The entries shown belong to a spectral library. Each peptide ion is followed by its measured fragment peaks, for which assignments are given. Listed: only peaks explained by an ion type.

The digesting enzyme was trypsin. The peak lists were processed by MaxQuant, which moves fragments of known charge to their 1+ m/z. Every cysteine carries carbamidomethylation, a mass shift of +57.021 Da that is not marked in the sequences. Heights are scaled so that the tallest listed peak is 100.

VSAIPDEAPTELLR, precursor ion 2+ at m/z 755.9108
159.113	2	a2
169.097	10	b2-H2O
175.119	4	y1
185.092	2	internal PD-CO
187.108	3	b2
213.087	4	internal PD
240.134	39	b3-H2O
258.144	21	b3
288.203	8	y2
342.129	3	internal PDE
343.234	13	a4
371.230	3	b4
413.167	4	internal PDEA
728.432	14	y6
799.471	9	y7
910.492	2	y8-H2O
928.509	12	y8
1043.536	7	y9
1140.589	100	y10
Match probability: 99%